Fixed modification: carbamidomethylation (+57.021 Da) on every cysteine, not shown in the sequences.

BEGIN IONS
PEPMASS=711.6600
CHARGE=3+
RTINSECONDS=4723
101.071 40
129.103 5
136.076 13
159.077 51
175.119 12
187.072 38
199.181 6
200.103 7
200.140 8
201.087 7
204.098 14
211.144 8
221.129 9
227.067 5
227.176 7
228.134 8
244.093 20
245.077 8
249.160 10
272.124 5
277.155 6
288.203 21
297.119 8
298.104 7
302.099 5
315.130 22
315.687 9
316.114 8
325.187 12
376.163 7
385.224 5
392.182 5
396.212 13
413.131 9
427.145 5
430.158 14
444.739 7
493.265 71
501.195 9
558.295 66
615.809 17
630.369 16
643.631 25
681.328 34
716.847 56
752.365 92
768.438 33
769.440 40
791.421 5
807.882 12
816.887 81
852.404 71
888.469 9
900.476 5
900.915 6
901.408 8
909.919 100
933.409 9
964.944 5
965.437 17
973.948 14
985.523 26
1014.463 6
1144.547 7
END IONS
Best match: DAQDAEAAMDGAELDGRELR (0.90)
Monoisotopic mass: 2131.9440 Da
Precursor mass error: +6.6 ppm
Matched intensity: 69%
Bonds covered: 12 of 19
Taxon: Homo sapiens
Residues the ladder does not order: D1-A2, G11-D15, G16-E18
Assigned peaks:
175.119 y1
288.203 y2
630.369 y5
315.687 y5^2+
558.295 y10^2+
615.809 y11^2+
681.328 y12^2+
716.847 y13^2+
752.365 y14^2+
816.887 y15^2+
852.404 y16^2+
909.919 y17^2+
973.948 y18^2+
187.072 b2
315.130 b3
430.158 b4
501.195 b5
807.882 y15-18^2+
900.915 y17-18^2+
901.408 y17-17^2+
964.944 y18-18^2+
965.437 y18-17^2+
297.119 b3-18
298.104 b3-17
413.131 b4-17
159.077 a2
200.103 internal-AQ
201.087 internal-AE
244.093 internal-QD
272.124 internal-AEA
316.114 internal-DAE
101.071 Q immonium

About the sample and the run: The biological material was derived from Homo sapiens. Sample conditions: strain: K562; material: nuclear fraction; extract: total protein; method: nanoLC-MS/MS Q Exactive Plus, data-dependent. The protease here was trypsin. MS/MS fragmentation: HCD.